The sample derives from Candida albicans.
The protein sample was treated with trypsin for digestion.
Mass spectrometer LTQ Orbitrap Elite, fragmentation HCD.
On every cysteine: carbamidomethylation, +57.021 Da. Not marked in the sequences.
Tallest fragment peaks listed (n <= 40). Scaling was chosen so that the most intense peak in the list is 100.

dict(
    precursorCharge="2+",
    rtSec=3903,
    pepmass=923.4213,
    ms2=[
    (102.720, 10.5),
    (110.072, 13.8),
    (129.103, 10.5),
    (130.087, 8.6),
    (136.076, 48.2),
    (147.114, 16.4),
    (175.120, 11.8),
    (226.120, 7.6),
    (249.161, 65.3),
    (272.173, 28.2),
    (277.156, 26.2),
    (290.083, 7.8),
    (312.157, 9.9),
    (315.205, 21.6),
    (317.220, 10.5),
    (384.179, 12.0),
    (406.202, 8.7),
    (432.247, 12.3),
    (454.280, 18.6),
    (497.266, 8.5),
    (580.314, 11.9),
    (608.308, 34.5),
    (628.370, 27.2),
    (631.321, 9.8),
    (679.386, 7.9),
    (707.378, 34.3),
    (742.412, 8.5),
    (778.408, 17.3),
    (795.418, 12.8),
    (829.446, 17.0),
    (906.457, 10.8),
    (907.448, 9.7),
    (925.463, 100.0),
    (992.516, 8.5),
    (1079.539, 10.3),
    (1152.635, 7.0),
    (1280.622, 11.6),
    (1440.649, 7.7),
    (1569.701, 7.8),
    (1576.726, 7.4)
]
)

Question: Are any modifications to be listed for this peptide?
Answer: Nope.

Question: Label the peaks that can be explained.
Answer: y1 (147.114), y3 (317.220), y4 (432.247), y6 (628.370), y7 (742.412), y8 (829.446), y9 (992.516), y10 (1079.539), y12 (1280.622), y13 (1440.649), y14 (1569.701), b2 (277.156), b3 (406.202), y1-H2O (129.103), y1-NH3 (130.087), a2 (249.161), int EC (290.083), int PVD (312.157), imm Y (136.076)

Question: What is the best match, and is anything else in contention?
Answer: YIECSNSYSNPVDAVK
Posterior probability: 99%

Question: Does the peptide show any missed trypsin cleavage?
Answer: None were missed.